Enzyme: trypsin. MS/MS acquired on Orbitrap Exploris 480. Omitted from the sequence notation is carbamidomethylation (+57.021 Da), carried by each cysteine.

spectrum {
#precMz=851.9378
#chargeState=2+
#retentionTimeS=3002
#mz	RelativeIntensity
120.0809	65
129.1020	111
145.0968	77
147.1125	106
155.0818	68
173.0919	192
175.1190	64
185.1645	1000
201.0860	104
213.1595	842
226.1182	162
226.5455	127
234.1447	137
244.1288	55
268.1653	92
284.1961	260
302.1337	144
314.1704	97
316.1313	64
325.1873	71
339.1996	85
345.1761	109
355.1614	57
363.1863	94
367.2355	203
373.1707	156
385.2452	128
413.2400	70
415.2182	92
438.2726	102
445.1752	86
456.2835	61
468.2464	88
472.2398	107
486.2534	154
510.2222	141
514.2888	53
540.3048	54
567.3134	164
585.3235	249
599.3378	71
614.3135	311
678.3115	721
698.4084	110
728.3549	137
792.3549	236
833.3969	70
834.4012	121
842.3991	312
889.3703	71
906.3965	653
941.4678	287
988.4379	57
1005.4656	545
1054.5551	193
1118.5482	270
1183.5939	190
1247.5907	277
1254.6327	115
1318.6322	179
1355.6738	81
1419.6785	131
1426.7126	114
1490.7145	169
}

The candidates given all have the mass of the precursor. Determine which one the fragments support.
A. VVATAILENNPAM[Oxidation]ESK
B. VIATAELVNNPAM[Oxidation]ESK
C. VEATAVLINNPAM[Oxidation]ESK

B, sequence VIATAELVNNPAM[Oxidation]ESK.

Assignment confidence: 99%
Peak identities: {"147.1125": "y1", "234.1447": "y2", "363.1863": "y3", "510.2222": "y4", "678.3115": "y6", "792.3549": "y7", "906.3965": "y8", "1005.4656": "y9", "1118.5482": "y10", "1247.5907": "y11", "1318.6322": "y12", "1419.6785": "y13", "1490.7145": "y14", "213.1595": "b2", "284.1961": "b3", "385.2452": "b4", "456.2835": "b5", "585.3235": "b6", "698.4084": "b7", "129.1020": "y1-H2O", "345.1761": "y3-H2O", "614.3135": "y6-CH4SO", "728.3549": "y7-CH4SO", "842.3991": "y8-CH4SO", "889.3703": "y8-NH3", "941.4678": "y9-CH4SO", "988.4379": "y9-NH3", "1054.5551": "y10-CH4SO", "1183.5939": "y11-CH4SO", "1254.6327": "y12-CH4SO", "1355.6738": "y13-CH4SO", "1426.7126": "y14-CH4SO", "367.2355": "b4-H2O", "438.2726": "b5-H2O", "567.3134": "b6-H2O", "185.1645": "a2", "145.0968": "internal-AT-CO", "155.0818": "internal-AT-H2O", "173.0919": "internal-AT", "201.0860": "internal-AE", "226.1182": "internal-ATA-H2O", "244.1288": "internal-ATA", "302.1337": "internal-TAE", "314.1704": "internal-AEL", "316.1313": "internal-PAM[Oxidation]", "373.1707": "internal-ATAE", "413.2400": "internal-AELV", "415.2182": "internal-TAEL", "445.1752": "internal-PAM[Oxidation]E"}